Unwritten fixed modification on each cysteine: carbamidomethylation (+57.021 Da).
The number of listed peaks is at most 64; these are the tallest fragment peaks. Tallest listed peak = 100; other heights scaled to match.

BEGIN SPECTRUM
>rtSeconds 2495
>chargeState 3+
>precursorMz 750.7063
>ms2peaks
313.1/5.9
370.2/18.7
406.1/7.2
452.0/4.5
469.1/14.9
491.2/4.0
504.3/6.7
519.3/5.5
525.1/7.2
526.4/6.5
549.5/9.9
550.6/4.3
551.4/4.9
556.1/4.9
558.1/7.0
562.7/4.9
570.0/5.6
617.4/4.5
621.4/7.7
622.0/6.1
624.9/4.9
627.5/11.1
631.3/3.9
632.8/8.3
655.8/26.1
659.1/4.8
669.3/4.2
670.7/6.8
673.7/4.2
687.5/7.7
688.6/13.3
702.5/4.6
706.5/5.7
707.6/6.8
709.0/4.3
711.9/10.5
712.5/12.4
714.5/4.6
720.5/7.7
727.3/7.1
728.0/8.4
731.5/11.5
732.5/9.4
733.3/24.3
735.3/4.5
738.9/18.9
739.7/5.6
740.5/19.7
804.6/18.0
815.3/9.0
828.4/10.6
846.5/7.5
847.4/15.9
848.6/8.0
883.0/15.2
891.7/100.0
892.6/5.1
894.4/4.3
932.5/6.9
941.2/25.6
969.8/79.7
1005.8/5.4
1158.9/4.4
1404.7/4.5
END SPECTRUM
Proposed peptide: (fo)-VNAGVSSQGLYHYPATITDTK [good]
Modified residues: formylation on the N-terminus; Formula: C99H152N26O34; Theoretical neutral mass: 2249.0964 Da; Bonds covered: 9 of 20; Observed mass: 2249.097 Da
Assigned peaks: 313.1 is b3, 370.2 is b4, 469.1 is b5, 556.1 is b6, 621.4 is b12^2, 711.9 is y12^2, 731.5 is y13-H2O^2 or y7-H2O, 740.5 is y13^2, 804.6 is y14^2, 846.5 is y8, 891.7 is y16^2, 941.2 is y17^2, 969.8 is y18^2

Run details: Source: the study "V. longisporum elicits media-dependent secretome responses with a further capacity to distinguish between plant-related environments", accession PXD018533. The sample derives from Verticillium longisporum. The sample: strain: Vl43; material: culture supernatant (exoproteome); medium: simulated xylem medium; time: 4 days in test medium after 4 days pre-culture. Digestion enzyme: trypsin. Instrument = LTQ Orbitrap Velos; fragmentation = CID. The fragment scans are low resolution (about ±0.5 m/z).